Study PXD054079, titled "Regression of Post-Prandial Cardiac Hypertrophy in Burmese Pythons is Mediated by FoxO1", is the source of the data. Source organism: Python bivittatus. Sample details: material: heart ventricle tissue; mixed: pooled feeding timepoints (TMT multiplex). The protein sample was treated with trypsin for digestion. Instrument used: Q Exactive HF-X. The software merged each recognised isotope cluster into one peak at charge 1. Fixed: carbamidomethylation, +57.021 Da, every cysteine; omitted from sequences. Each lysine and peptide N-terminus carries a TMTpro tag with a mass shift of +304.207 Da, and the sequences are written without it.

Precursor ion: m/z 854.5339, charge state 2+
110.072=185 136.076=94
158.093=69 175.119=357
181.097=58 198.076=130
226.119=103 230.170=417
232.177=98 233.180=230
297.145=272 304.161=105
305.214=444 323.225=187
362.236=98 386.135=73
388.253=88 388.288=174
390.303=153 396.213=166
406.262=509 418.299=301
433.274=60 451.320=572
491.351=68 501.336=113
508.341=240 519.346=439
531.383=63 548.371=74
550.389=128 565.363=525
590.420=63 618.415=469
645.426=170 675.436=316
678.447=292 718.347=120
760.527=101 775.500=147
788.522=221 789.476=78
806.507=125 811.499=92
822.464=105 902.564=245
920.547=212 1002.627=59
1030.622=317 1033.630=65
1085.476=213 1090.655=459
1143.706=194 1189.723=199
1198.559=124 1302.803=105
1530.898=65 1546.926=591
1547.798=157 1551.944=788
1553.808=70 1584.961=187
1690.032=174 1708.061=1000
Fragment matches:
305.214,tag ion
406.262,b1
451.320,y1
491.351,a2
501.336,b2-H2O
508.341,y2
519.346,b2
565.363,y3
590.420,a3
618.415,b3
675.436,b4
678.447,y4
760.527,a5
788.522,b5
789.476,y5-NH3
806.507,y5
902.564,b6
920.547,y6
1002.627,a7
1030.622,b7
1033.630,y7
1090.655,y8
1143.706,b8
1189.723,y9
1302.803,y10
1708.061,precursor
Match: TIVGLNQLGGK (near certain, 99%)
Elemental formula: C64[13C]14H136N16[15N]4O21
Monoisotopic mass: 1707.0540 Da
Share of listed intensity explained: 53%
Backbone bonds with an ion: 10 of 10
Taxon: Python bivittatus
Termini: one end was not made by the enzyme